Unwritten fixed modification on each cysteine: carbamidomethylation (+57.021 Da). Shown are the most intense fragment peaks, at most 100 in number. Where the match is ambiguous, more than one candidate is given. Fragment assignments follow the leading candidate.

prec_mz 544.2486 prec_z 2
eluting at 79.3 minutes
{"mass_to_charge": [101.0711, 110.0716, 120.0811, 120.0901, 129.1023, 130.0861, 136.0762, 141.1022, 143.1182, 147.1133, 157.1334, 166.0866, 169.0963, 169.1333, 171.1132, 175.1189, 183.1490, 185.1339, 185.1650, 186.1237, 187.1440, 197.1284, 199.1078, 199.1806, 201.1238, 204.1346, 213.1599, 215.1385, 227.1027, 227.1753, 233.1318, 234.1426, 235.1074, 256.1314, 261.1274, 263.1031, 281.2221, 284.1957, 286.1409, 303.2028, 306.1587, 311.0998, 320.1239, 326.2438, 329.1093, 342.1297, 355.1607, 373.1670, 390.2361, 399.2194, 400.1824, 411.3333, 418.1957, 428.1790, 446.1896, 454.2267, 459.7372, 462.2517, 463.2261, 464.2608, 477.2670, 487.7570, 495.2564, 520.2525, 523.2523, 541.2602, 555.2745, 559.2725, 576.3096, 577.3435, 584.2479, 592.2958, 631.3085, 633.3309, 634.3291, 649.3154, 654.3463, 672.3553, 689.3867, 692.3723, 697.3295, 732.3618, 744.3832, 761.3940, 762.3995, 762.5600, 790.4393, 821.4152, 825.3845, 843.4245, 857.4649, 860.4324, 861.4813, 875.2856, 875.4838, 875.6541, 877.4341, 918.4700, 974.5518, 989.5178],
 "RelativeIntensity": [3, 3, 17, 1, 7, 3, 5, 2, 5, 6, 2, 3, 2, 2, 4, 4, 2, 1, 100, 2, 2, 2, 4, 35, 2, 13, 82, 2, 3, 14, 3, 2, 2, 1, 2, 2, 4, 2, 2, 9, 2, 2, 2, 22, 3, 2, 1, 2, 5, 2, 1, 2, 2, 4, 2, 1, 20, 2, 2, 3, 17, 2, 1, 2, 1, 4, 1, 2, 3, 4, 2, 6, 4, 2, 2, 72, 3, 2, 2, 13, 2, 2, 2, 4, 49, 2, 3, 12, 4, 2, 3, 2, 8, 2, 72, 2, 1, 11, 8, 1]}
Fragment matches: 120.08 immonium F; 175.12 y(1)+; 235.11 a(2)+; 263.10 b(2)+; 320.12 b(3)+; 520.25 y(4)-CH4SO+; 584.25 y(4)+; 633.33 y(5)-CH4SO+; 697.33 y(5)+; 761.39 y(7)-CH4SO+; 825.38 y(7)+
Peptide candidates:
#1 FDGALFM[+15.9949]DR, 90%
PTMs: oxidation on M7
Molecular formula: C48H70N12O15S
Error: +2.0 ppm
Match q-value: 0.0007
Precursor neutral mass: 1086.483 Da
Another precursor seems to contribute: IVLLGDSSVGK (2+, m/z 544.32): 147.11 y(1)+; 204.13 y(2)+; 213.16 b(2)+; 303.20 y(3)+; 326.24 b(3)+; 390.24 y(4)+; 477.27 y(5)+; 592.30 y(6)+; 649.32 y(7)+; 762.40 y(8)+; 875.48 y(9)+; 974.55 y(10)+

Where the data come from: Enzymatic digestion was performed using trypsin. Dissociation method: HCD.